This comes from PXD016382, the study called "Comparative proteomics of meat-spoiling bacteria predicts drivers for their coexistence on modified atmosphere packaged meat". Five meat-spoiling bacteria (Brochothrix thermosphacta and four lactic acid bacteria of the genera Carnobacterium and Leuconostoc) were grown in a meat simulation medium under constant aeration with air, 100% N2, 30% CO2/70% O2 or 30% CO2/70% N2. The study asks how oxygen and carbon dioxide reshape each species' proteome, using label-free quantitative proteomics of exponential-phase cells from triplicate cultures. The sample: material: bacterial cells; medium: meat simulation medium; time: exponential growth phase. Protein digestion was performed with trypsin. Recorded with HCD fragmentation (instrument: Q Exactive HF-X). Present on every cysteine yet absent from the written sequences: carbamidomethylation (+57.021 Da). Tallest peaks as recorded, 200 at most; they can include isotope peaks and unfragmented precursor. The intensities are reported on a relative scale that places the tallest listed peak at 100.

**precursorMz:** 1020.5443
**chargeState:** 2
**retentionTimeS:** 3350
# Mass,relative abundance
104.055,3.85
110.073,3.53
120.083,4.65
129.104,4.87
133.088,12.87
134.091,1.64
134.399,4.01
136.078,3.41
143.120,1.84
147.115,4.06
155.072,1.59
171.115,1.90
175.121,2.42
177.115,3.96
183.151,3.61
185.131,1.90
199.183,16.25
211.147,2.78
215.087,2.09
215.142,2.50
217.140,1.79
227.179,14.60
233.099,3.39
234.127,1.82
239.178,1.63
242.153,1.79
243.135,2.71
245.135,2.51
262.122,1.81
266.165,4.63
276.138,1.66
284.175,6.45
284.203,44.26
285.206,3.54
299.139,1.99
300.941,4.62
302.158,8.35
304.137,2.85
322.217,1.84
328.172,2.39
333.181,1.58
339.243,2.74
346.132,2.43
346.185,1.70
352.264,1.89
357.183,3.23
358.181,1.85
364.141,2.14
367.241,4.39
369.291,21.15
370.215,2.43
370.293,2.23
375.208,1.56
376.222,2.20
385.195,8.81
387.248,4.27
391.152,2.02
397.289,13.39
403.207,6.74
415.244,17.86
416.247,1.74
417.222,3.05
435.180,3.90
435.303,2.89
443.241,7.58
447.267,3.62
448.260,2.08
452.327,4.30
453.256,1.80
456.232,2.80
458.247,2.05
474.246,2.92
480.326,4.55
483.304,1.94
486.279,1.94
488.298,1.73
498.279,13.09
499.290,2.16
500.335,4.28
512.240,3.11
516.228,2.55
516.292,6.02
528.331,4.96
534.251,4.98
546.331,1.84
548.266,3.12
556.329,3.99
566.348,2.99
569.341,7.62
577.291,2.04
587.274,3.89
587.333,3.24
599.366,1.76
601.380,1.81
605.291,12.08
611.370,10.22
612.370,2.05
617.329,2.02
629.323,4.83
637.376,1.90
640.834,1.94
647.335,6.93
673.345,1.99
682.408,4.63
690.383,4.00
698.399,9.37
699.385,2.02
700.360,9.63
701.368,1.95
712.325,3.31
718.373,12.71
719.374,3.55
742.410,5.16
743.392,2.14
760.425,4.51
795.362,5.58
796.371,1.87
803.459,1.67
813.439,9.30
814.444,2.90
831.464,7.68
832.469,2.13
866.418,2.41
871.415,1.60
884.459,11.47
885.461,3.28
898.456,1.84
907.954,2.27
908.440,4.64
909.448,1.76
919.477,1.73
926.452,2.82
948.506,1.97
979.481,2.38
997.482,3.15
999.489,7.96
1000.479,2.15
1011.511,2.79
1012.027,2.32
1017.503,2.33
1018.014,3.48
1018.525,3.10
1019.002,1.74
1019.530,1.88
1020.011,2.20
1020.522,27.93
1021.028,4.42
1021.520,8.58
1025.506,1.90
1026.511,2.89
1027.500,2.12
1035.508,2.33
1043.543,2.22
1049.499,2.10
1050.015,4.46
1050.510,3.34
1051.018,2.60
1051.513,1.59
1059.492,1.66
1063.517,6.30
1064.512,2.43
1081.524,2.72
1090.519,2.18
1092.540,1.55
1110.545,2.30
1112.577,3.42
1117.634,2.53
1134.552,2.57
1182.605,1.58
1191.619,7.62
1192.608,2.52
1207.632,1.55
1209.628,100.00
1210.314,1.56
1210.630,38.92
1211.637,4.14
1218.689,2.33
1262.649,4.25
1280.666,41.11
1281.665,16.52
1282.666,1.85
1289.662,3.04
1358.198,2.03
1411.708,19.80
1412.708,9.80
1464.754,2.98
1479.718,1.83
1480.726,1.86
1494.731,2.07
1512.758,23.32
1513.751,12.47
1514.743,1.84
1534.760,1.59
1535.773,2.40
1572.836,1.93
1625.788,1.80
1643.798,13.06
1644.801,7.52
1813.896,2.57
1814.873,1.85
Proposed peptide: IIGLMTMAPIDADEATIHK
Certainty: 99%
Not ruled out: none found
Modifications: none
Calculated monoisotopic mass: 2039.0431 Da
Source protein: Pyridoxal phosphate homeostasis protein (CKN69_12120, A0A7Z8G497)
Position in protein: 153-171
Species: Carnobacterium divergens
Measured neutral mass: 2039.074 Da
Fragment matches:
mz,ion
104.06,imm(M)
110.07,imm(H)
129.10,y1-H2O
143.12,int(IG-CO)
147.12,y1
171.12,int(IG)
183.15,int(PI-CO)
199.18,a2
211.15,int(PI)
215.09,int(MT-H2O)
215.14,int(TI)
217.14,int(LM-CO)
227.18,b2
233.10,int(MT)
245.14,int(LM)
266.17,y2-H2O
284.18,y2
284.20,b3
285.21,b3 M+1
302.16,int(GLM)
304.14,int(TMA)
328.17,int(LMT-H2O)
346.13,int(MTM-H2O)
346.19,int(LMT)
364.14,int(MTM)
369.29,a4
370.29,a4 M+1
397.29,b4
403.21,int(GLMT)
415.24,int(IGLM)
416.25,int(IGLM) M+1
435.18,int(MTMA)
500.34,a5
512.24,int(PIDAD)
528.33,b5
569.34,y5
611.37,b6-H2O
612.37,b6-H2O M+1
640.83,y12++
698.40,y6
742.41,b7-H2O
760.43,b7
803.46,a8
813.44,b8-H2O
814.44,b8-H2O M+1
831.46,b8
832.47,b8 M+1
884.46,y8
885.46,y8 M+1
898.46,y17-H2O++
999.49,y9
1012.03,precursor-NH3++
1112.58,y10
1191.62,y11-H2O
1209.63,y11
1210.63,y11 M+1
1211.64,y11 M+2
1262.65,y12-H2O
1280.67,y12
1281.67,y12 M+1
1282.67,y12 M+2
1411.71,y13
1412.71,y13 M+1
1494.73,y14-H2O
1512.76,y14
1513.75,y14 M+1
1514.74,y14 M+2
1813.90,y17